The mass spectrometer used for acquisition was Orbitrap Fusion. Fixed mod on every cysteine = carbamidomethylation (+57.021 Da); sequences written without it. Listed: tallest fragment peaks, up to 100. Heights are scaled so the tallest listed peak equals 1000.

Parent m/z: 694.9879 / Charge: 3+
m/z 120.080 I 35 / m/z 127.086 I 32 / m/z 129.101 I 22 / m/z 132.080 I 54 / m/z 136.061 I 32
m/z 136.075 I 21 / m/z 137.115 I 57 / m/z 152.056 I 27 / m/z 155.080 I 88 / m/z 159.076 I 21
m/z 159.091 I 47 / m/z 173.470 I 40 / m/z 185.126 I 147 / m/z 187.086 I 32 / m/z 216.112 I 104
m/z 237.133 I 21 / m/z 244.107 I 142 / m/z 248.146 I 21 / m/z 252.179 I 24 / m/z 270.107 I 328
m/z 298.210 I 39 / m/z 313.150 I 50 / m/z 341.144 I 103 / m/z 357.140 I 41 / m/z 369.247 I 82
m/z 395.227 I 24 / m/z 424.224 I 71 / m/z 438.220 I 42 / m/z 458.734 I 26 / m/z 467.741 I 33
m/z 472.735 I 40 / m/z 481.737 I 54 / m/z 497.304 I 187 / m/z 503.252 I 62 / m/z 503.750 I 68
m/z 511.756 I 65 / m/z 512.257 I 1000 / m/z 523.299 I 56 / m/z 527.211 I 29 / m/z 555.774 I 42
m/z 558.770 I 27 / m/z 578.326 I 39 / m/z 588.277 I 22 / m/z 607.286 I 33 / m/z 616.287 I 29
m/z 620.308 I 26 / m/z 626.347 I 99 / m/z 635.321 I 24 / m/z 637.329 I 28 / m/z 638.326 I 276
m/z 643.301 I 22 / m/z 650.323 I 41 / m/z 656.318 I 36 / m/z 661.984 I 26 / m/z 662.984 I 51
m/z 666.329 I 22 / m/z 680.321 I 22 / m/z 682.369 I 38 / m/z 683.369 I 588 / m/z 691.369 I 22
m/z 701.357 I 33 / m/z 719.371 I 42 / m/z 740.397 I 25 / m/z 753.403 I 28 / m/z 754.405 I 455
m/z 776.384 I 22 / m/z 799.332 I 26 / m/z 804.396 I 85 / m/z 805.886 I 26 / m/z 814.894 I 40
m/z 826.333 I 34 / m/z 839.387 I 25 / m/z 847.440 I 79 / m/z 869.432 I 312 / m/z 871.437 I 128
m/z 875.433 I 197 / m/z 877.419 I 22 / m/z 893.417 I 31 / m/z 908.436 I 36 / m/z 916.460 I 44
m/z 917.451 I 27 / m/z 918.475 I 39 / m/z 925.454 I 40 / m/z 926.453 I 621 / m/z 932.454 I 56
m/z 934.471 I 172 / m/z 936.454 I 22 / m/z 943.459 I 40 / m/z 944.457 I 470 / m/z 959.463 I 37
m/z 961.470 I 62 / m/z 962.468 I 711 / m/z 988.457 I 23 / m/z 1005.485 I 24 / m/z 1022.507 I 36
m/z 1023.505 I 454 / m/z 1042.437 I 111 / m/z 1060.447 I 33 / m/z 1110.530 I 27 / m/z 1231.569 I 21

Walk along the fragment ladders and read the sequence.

The precursor at m/z 694.9879 with charge 3+ has a neutral mass of 2081.942 Da.

y-ion series, C-terminus onward, starting at 19.018 (water plus a proton):
y1 185.126: +166.108 = R(+10.01)
y2 298.210: +113.084 = L/I
y3 369.247: +71.037 = A
y4 497.304: +128.057 = Q
y5 626.347: +129.043 = E
y6 683.369: +57.022 = G
y7 754.405: +71.036 = A
y8 869.432: +115.027 = D
y9 926.453: +57.021 = G
y10 1023.505: +97.052 = P
y11 1110.530: +87.025 = S
Interval from the last y ion to the full peptide (MH+): 972.42 = residues not identified by this step

b ions in order from the N-terminus, measured from a proton (1.007):
b2 244.107: +243.100 = a gap that could be D + Q, or E + N, or G + W
b(n) 523.299: +279.192 = residues not identified by this step
b(n) 638.326: +115.027 = D
b(n) 1060.447: +422.121 = residues not identified by this step

Between the cleavages of b 638.326 and y 1110.530, by the precursor mass: 335.10 = residues not identified by this step

These singly charged ions give only part of the sequence: [243.100][279.192]D[335.10]SPGDAGEQALR(+10). Mass does not tell L from I, so L stands for either.

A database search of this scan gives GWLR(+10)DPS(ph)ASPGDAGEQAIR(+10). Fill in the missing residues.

Gap 243.100 -> GW (243.101)
Gap 279.192 -> LR(+10) (279.193)
Gap 335.10 -> PS(ph)A (335.088)
Total: 2081.943 Da calculated, 2081.942 Da from the precursor.

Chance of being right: 0.99
Matched peaks: internal PG-28 at 127.086, internal PG at 155.080, internal AS at 159.076, imm(W) at 159.091, y1 at 185.126, a2 at 216.112, b2 at 244.107, internal PGD at 270.107, y2 at 298.210, internal ASPG at 313.150, internal PGDA at 341.144, internal SPGD at 357.140, y3 at 369.247, internal LR(+10)D at 395.227, b8-98^2 at 438.220, b9-98^2 at 481.737, y4 at 497.304, y10-18^2 at 503.252, y10-18^2 M+1 at 503.750, y10^2 at 512.257, b4 at 523.299, internal PGDAGE at 527.211, y11^2 at 555.774, b11-98^2 at 558.770, b12-98^2 at 616.287, y5 at 626.347, b5 at 638.326, b14-98^2 at 680.321, y6 at 683.369, y7 at 754.405, b7-98 at 804.396, y16-98^2 at 814.894, y8 at 869.432, y17-98^2 at 871.437, b8-98 at 875.433, y9-18 at 908.436, y9 at 926.453, b9-98 at 962.468, y10 at 1023.505, b9-18 at 1042.437, b9 at 1060.447, y11 at 1110.530, b12-98 at 1231.569